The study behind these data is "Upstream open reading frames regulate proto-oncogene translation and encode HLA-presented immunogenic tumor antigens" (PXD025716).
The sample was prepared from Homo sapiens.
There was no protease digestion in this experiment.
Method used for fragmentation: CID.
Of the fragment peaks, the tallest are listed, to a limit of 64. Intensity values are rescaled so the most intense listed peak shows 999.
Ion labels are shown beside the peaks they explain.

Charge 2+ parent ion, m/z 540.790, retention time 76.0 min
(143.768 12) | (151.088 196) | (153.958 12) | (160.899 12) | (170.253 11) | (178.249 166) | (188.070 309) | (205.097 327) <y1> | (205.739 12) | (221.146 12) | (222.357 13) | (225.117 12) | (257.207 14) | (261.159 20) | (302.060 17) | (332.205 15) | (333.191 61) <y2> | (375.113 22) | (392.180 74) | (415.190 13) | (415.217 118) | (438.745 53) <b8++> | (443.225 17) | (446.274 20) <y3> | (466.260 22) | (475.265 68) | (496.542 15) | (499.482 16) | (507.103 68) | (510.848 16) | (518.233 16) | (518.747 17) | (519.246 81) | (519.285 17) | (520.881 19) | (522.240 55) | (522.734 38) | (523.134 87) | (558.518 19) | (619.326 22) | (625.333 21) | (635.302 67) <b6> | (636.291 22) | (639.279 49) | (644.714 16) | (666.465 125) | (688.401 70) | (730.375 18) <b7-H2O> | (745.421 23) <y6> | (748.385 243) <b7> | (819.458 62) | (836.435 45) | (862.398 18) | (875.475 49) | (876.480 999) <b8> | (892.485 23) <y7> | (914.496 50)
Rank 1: STFEAVLKW
How sure: 0.99
Modified residues: none; Molecular formula: C52H77N11O14; Explained intensity: 46%; Precursor neutral mass: 1079.565 Da